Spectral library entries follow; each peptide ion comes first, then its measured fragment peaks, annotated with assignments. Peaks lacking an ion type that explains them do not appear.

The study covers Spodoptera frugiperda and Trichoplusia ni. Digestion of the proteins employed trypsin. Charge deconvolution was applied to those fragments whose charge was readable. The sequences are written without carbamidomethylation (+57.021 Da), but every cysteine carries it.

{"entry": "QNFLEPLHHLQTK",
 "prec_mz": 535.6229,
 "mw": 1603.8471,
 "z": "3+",
 "mz_array": [120.0811, 129.1027, 130.0860, 147.1129, 215.1393, 225.0981, 226.0825, 233.1655, 243.1080, 243.1339, 248.1612, 261.1592, 313.6855, 358.2103, 359.1927, 372.1662, 373.1507, 376.2197, 485.2541, 489.3040, 614.2949, 626.3620, 726.4064, 763.4223, 824.4307, 876.5032, 955.5432, 961.4841, 973.5593, 1084.5895, 1098.5486, 1102.6044, 1215.6871, 1362.7540],
 "intensity_array": [0.242, 0.069, 0.027, 0.060, 0.041, 0.048, 0.085, 0.098, 0.039, 0.046, 0.119, 0.046, 0.040, 0.035, 0.040, 0.031, 0.089, 0.038, 0.050, 0.122, 0.147, 0.275, 0.046, 0.423, 0.099, 0.104, 0.044, 0.017, 1.000, 0.578, 0.049, 0.152, 0.189, 0.129],
 "ann": ["imm. F", "y1-H2O", "y1-NH3", "y1", "int LE-CO", "b2-H2O", "b2-NH3", "int FL-CO", "b2", "int LE", "y2", "int FL", "y5++", "y3-H2O", "y3-NH3", "b3-H2O", "b3-NH3", "y3", "b4-H2O", "y4", "b5-H2O", "y5", "int PLHHLQ", "y6", "b7-H2O", "y7", "y8-H2O", "b8-H2O", "y8", "y9-H2O", "b9-H2O", "y9", "y10", "y11"]}
Reliability: 99%

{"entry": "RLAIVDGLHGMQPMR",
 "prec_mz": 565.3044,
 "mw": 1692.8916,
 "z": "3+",
 "mz_array": [175.1189, 386.1848, 403.2129, 454.3129, 559.6355, 662.3140, 668.4127, 719.3322, 725.4359, 810.5248, 838.5182, 856.3924, 975.5770, 1026.5011, 1032.5997, 1291.6956, 1693.9008],
 "intensity_array": [0.046, 0.017, 0.054, 0.018, 0.018, 0.050, 0.150, 0.444, 0.096, 0.159, 0.285, 0.385, 0.070, 0.097, 0.091, 0.068, 1.000],
 "ann": ["y1", "y3-NH3", "y3", "b4", "prec-NH3+++", "y5", "b6", "y6", "b7", "a8", "b8", "y7", "b9", "y9", "b10", "b12", "prec"]}
Reliability: 99%

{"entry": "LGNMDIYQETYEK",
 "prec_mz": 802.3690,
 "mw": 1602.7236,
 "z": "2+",
 "mz_array": [129.1024, 136.0756, 143.1177, 147.1131, 171.1131, 172.0723, 218.0955, 229.1180, 246.0905, 258.1447, 265.1184, 276.1555, 285.1559, 292.1288, 360.1603, 361.1184, 376.1518, 394.1611, 416.1990, 418.1386, 439.2187, 513.2124, 514.1973, 522.2162, 531.2216, 540.2672, 627.2853, 644.3107, 669.3093, 779.3593, 780.3447, 797.3690, 942.4160, 960.4320, 1073.5157, 1188.5432, 1301.5654, 1319.5879, 1473.6152, 1490.6506],
 "intensity_array": [0.045, 0.074, 0.029, 0.088, 0.117, 0.058, 0.059, 0.026, 0.076, 0.076, 0.028, 0.088, 0.469, 0.081, 0.031, 0.093, 0.026, 0.032, 0.038, 0.082, 0.174, 0.027, 0.164, 0.056, 0.152, 0.293, 0.025, 0.028, 0.241, 0.058, 0.158, 0.259, 0.059, 1.000, 0.402, 0.720, 0.040, 0.253, 0.058, 0.197],
 "ann": ["y1-H2O", "imm. Y", "a2", "y1", "b2", "int GN", "int NM-CO", "int DI", "int NM", "y2-H2O", "int TY", "y2", "b3", "int YQ", "int MDI", "int NMD", "int ETY-H2O", "int ETY", "b4", "int GNMD", "y3", "b5-H2O", "b5-NH3", "int YQET", "b5", "y4", "b6-NH3", "b6", "y5", "y6-H2O", "y6-NH3", "y6", "y7-H2O", "y7", "y8", "y9", "y10-H2O", "y10", "y12-NH3", "y12"]}
Reliability: 99%